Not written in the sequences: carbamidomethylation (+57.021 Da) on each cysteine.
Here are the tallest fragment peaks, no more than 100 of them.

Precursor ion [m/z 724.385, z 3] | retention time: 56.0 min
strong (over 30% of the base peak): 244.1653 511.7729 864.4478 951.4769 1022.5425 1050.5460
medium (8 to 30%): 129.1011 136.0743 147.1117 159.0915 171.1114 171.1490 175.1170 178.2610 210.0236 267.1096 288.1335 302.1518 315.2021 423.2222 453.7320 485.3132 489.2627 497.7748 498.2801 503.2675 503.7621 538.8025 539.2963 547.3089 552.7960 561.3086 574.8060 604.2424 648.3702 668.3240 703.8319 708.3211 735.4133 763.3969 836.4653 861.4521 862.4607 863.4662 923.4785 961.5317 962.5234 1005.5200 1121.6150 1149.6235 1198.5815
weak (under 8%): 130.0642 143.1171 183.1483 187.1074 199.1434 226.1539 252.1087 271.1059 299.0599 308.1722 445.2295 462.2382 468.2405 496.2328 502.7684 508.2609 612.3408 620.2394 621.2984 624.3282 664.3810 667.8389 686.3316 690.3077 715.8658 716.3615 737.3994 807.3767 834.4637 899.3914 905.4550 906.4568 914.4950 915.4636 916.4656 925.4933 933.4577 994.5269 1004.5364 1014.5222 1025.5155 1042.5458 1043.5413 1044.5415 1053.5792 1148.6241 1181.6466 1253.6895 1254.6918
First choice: WTAHKLDAVVVSTDYGLAPK (0.99)
Mods: none | Molecular formula: C100H155N25O29 | Calculated monoisotopic mass: 2170.1423 Da | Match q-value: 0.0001 | Source protein: Arylacetamide deacetylase (Aadac, Q99PG0) | Protein positions: 130-149 | Taxon: Mus musculus | Measured neutral mass: 2170.133 Da | Residues whose order the peaks leave open: W1-T2, A3-H4, D7-A8, G16-L17
Fragment annotation: {"y1": 147.1117, "y2": 244.1653, "y3": 315.2021, "y5": 485.3132, "y6": 648.3702, "y7": 763.3969, "y8": 864.4478, "y9": 951.4769, "y10": 1050.5460, "y11": 1149.6235, "b2": 288.1335, "b4": 496.2328, "b5": 624.3282, "b6": 737.3994, "b8": 923.4785, "b8++": 462.2382, "b9": 1022.5425, "b9++": 511.7729, "b10": 1121.6150, "b10++": 561.3086, "y1-H2O": 129.1011, "y2-H2O": 226.1539, "y9-H2O": 933.4577, "b8-H2O": 905.4550, "b8-NH3": 906.4568, "b8-NH3++": 453.7320, "b9-H2O": 1004.5364, "b9-NH3": 1005.5200, "b9-H2O++": 502.7684, "b9-NH3++": 503.2675, "b10-NH3++": 552.7960, "internal-AV-CO": 143.1171, "internal-AV": 171.1114, "internal-VV-CO": 171.1490, "internal-VS": 187.1074, "internal-VV": 199.1434, "Y immonium": 136.0743, "W immonium": 159.0915}

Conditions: This sample is of Mus musculus origin. Experimental condition: material: liver; time: adult; extract: 80S ribosome (monosome) proteins. Digested with trypsin. The instrument in this experiment was Orbitrap Fusion Lumos; ions were fragmented by HCD.